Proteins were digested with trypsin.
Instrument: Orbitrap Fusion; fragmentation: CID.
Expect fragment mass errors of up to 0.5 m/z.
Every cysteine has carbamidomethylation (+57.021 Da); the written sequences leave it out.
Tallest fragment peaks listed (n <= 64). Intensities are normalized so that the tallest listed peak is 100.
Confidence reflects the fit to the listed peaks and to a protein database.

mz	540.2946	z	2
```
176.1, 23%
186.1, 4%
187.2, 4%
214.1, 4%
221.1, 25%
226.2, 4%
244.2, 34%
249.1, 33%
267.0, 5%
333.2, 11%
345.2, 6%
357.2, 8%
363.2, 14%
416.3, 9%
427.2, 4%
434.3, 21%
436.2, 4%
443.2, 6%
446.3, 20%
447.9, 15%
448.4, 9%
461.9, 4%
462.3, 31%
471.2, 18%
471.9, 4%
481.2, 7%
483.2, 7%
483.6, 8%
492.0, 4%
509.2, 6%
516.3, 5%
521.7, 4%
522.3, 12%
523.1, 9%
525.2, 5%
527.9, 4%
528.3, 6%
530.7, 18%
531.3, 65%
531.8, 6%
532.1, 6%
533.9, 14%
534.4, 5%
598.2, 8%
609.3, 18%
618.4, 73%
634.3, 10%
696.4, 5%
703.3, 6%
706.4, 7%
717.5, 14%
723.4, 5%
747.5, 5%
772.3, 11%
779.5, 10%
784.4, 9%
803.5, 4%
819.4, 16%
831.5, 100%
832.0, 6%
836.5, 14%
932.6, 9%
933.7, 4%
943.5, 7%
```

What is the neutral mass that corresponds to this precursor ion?
Evaluating 2 × (m/z − 1.00728) gives 1078.575 Da.

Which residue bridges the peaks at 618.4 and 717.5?
Here the gap is 99.1, a match for valine (V) with its residue mass of 99.1.

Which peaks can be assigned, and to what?
y2 +PK: 244.2
y3 +L: 357.2
y4 +N: 471.2
y5 +F: 618.4
y6 +V: 717.5
y7 +N: 831.5
y7++: 416.3
y8 +T: 932.6
b2 +FT: 249.1
b3 +N: 363.2
b4 +V: 462.3
b5 +F: 609.3
b6 +N: 723.4
b7 +L: 836.5
y2-H2O: 226.2
b3-H2O: 345.2
b6-NH3: 706.4
b7-NH3: 819.4
a2: 221.1
a4: 434.3
p-H2O++: 531.3
y8 isotope: 933.7

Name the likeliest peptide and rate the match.
FTNVFNLPK (confidence 0.99)

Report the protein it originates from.
PDZ domain-containing protein (AB1Y20_003528, A0AB34J4W2), residues 107 to 115.

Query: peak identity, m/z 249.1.
Assignment for m/z 249.1: b2, i.e. the first 2 residues (FT), charge 1+.

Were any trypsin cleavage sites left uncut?
Missed sites: 0.